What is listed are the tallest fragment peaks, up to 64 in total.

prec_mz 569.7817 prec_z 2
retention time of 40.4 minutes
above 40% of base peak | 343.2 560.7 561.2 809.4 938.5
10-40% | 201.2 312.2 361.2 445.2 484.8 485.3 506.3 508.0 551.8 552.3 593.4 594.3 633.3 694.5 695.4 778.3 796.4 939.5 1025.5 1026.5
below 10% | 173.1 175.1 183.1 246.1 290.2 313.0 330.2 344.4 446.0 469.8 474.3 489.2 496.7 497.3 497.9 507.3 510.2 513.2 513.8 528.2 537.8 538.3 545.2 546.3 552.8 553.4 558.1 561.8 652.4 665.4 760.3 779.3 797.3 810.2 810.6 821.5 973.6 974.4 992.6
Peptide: LSEDTSYPVK (prob. 0.99)
Mods: none
Monoisotopic mass: 1137.5554 Da
Mass error: -5.7 ppm
Explained intensity: 66%
Protein match: EGF-like domain-containing protein (AB1Y20_014902, A0AB34JWU2)
Location: 535-544
Species: Prymnesium parvum
Precursor neutral mass: 1137.549 Da
Peaks accounted for: 173.1 a2+, 183.1 b2-H2O+, 201.2 b2+, 246.1 y2+, 312.2 b3-H2O+, 330.2 b3+, 343.2 y3+, 445.2 b4+, 469.8 y8++, 489.2 y4-NH3+, 506.3 y4+, 507.3 y4+ iso1, 513.2 y9++, 528.2 b5-H2O+, 546.3 b5+, 560.7 parent-H2O++, 593.4 y5+, 594.3 y5+ iso1, 633.3 b6+, 694.5 y6+, 778.3 b7-H2O+, 779.3 b7-H2O+ iso1, 796.4 b7+, 797.3 b7+ iso1, 809.4 y7+, 810.2 y7+ iso1, 938.5 y8+, 939.5 y8+ iso1, 974.4 b9-H2O+, 992.6 b9+, 1025.5 y9+, 1026.5 y9+ iso1

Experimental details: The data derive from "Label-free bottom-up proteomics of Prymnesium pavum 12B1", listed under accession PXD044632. Origin (species): Prymnesium parvum. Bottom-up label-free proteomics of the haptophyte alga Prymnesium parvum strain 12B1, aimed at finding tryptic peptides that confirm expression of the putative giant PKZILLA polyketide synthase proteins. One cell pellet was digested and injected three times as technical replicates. Conditions of this sample: strain: 12B1; material: lyophilized cell pellet; extract: tryptic peptides (urea/SDS lysate). enzyme=trypsin. Spectra were recorded on Orbitrap Fusion using CID fragmentation. Low-resolution MS/MS; allow 0.5 m/z on fragment masses.